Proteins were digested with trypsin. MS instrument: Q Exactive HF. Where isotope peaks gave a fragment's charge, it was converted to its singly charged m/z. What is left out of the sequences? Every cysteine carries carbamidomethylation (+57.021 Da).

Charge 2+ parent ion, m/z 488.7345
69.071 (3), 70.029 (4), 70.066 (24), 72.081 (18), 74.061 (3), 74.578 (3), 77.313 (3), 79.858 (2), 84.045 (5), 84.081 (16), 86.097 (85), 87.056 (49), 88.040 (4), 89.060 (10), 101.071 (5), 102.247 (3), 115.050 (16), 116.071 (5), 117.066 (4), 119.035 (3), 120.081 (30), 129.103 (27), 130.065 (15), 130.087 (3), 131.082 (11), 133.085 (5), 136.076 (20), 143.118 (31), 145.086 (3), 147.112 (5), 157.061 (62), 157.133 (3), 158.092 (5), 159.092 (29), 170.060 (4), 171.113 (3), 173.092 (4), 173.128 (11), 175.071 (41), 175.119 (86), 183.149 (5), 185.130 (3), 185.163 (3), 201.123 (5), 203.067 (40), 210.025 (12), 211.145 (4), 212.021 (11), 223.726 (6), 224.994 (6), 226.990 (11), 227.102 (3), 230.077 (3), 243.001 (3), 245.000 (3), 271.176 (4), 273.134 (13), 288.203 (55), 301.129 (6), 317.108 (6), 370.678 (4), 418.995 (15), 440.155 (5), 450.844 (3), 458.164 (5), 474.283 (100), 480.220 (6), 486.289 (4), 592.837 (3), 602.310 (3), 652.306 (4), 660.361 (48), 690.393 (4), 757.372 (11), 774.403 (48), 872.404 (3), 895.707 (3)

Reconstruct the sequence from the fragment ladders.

A neutral mass of 975.454 Da follows from the precursor at m/z 488.7345 with charge 2+.

y ladder, read from the C-terminal end, beginning with water plus a proton (19.018):
y1 175.119: +156.101 = R
y2 288.203: +113.084 = L/I
y3 474.283: +186.080 = W
y4 660.361: +186.078 = W
y5 774.403: +114.042 = N
Step from the final y ion to the whole peptide (MH+): 202.06 = possibly A + M, or D + S

b series | from N-terminus | start H+ (1.007):
b2 203.067: +202.060 = possibly A + M, or D + S
b3 317.108: +114.041 = N

These singly charged ions give only part of the sequence: <202.060>NWWLR. Read L as L or I.

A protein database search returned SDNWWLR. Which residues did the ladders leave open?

202.060: SD, 202.059 by calculation
Peptide mass: 975.456 Da (calculated).

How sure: very strong, 99%
Fragment assignments:
- y1, 175.119
- y2, 288.203
- y3, 474.283
- y4, 660.361
- y5, 774.403
- b2, 203.067
- b3, 317.108
- y1-NH3, 158.092
- y2-NH3, 271.176
- y5-NH3, 757.372
- y6-NH3, 872.404
- a2, 175.071
- parent-NH3++, 480.220
- int. DN, 230.077
- int. NW-CO, 273.134
- int. NW, 301.129
- Imm-L/I, 86.097
- Imm-N, 87.056
- Imm-D, 88.040
- Imm-W, 159.092